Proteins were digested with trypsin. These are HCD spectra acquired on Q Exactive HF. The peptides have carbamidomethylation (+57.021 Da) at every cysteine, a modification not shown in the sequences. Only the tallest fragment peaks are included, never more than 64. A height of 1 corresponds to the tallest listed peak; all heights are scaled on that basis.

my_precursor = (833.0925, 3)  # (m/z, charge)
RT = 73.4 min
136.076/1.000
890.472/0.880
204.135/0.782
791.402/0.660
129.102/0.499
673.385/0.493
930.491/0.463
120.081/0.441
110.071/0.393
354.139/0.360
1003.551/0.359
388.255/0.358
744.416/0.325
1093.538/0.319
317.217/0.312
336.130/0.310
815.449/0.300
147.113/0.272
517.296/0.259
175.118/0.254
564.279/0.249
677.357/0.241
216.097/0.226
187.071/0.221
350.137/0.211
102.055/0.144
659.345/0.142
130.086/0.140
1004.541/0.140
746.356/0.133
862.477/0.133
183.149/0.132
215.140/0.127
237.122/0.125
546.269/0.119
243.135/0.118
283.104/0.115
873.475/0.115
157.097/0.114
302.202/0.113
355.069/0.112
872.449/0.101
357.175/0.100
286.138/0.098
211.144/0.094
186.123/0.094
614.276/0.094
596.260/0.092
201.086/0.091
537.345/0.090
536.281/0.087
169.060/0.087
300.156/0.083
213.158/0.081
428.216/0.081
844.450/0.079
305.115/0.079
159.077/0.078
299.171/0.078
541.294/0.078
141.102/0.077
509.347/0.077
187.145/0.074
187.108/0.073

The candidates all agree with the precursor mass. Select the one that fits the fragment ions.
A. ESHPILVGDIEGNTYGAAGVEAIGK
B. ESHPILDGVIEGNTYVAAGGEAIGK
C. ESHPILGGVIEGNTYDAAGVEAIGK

Candidate C: ESHPILGGVIEGNTYDAAGVEAIGK.

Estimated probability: 99%
Ions assigned: 102.06 is a1 | 110.07 is Imm-H | 129.10 is y1-H2O | 130.09 is y1-NH3 | 136.08 is Imm-Y | 147.11 is y1 | 157.10 is int. GV | 159.08 is int. EG-CO | 169.06 is int. EG-H2O | 183.15 is int. PI-CO | 186.12 is y2-H2O | 187.07 is int. EG | 187.11 is y2-NH3 | 201.09 is int. EA | 204.14 is y2 | 211.14 is int. PI | 213.16 is int. VI | 215.14 is int. IE-CO | 216.10 is int. NT | 243.14 is int. IE | 286.14 is int. GVE | 299.17 is int. AAGV | 300.16 is int. IEG | 317.22 is y3 | 336.13 is b3-H2O | 354.14 is b3 | 357.18 is int. AGVE | 388.26 is y4 | 517.30 is y5 | 536.28 is a5 | 546.27 is b5-H2O | 564.28 is b5 | 659.35 is b6-H2O | 673.39 is y7 | 677.36 is b6 | 744.42 is y8 | 791.40 is b8 | 815.45 is y9 | 862.48 is a9 | 872.45 is b9-H2O | 890.47 is b9 | 930.49 is y10 | 1003.55 is b10 | 1093.54 is y11